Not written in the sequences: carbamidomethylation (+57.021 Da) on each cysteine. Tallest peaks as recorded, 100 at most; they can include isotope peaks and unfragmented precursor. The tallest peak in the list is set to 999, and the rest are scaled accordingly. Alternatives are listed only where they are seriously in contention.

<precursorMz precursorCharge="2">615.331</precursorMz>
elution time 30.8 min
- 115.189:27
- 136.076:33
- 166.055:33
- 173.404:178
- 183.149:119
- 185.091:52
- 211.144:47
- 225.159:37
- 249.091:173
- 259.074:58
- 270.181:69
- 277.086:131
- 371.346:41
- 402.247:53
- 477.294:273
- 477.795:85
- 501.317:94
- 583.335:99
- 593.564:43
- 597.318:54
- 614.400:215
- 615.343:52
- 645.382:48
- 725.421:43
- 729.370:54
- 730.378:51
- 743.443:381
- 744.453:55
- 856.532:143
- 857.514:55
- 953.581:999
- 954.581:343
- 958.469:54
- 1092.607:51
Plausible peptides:
  M(+15.99)EPIELVVQR (confidence 99%)
Monoisotopic mass: 1228.6486 Da; Bonds covered: 5 of 9; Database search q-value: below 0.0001; Observed mass: 1228.647 Da; Residues the ladder does not order: M1-E2, E5-L6, V8-R10
Interpreted peaks: 183.149: int PI-CO | 211.144: int PI | 249.091: a2 | 259.074: b2-H2O | 277.086: b2 | 402.247: y3 | 477.294: y8^2 | 477.795: y8^2 iso1 | 501.317: y4 | 583.335: prec-CH4SO^2 | 743.443: y6 | 744.453: y6 iso1 | 856.532: y7 | 953.581: y8 | 954.581: y8 iso1

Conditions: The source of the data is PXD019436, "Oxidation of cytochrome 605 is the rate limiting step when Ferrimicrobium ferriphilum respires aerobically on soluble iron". The origin of the sample is Ferrimicrobium acidiphilum DSM 19497. Conditions of this sample: strain: DSM 19497; material: cells. Protein digestion was performed with trypsin. Acquisition: HCD on Orbitrap Fusion.